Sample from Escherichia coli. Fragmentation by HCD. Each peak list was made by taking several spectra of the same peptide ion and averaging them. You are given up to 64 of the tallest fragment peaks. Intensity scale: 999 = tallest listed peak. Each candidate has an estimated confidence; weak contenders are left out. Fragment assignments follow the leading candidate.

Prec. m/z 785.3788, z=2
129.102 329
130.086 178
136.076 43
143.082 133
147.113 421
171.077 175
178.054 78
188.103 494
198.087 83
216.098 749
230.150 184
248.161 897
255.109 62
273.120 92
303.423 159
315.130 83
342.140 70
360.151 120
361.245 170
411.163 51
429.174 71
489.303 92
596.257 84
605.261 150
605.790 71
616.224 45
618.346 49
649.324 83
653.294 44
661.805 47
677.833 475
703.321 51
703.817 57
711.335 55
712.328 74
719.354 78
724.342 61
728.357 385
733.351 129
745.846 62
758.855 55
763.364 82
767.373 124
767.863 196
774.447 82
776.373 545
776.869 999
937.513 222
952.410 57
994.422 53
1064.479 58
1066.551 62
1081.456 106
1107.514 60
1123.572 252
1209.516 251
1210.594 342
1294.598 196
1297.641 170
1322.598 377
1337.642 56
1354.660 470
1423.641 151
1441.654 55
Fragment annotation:
y1: 147.113
y2: 248.161
y3: 361.245
y4: 489.303
y5: 618.346
y6: 774.447
y7: 937.513
y8: 1066.551
y9: 1123.572
y11: 1297.641
y11^2: 649.324
y12: 1354.660
y12^2: 677.833
y13^2: 728.357
b2: 216.098
b3: 273.120
b4: 360.151
b9: 952.410
b10: 1081.456
b11: 1209.516
b11^2: 605.261
b12: 1322.598
b12^2: 661.805
b13: 1423.641
b13^2: 712.328
y1-H2O: 129.102
y1-NH3: 130.086
y2-H2O: 230.150
y12-NH3: 1337.642
y13-H2O^2: 719.354
b2-H2O: 198.087
b3-H2O: 255.109
b4-H2O: 342.140
b5-H2O: 429.174
b7-NH3: 616.224
b11-H2O^2: 596.257
b12-NH3^2: 653.294
b13-H2O^2: 703.321
b13-NH3^2: 703.817
a2: 188.103
a12: 1294.598
precursor-H2O^2: 776.373
precursor-NH3^2: 776.869
Imm-Y: 136.076
Proposed peptide: NTGSSGEYREQITK
Match confidence: 99%
Modified residues: none
Elemental formula: C64H104N20O26
Calculated mass: 1568.7431 Da
Bonds covered: 13 of 13
Order not shown by the fragments: none